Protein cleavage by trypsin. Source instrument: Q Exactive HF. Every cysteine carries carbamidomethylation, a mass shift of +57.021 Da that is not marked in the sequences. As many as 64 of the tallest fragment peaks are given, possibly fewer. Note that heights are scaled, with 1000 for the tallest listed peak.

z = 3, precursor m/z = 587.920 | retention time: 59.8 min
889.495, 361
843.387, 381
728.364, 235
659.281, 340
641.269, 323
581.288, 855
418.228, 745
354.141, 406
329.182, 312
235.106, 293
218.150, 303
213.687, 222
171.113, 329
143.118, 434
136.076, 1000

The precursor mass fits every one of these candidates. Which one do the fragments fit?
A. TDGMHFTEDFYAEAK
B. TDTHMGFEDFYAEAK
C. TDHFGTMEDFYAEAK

Option C: TDHFGTMEDFYAEAK. Matched b and y ions stand at 5 for A, 5 for B and 7 for C.

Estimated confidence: 99%
Explained peaks:
immonium Y	136.076
y(2)	218.150
int(YA)	235.106
y(3)-18	329.182
b(3)	354.141
y(4)	418.228
y(5)	581.288
b(6)-18	641.269
b(6)	659.281
y(6)	728.364
y(7)	843.387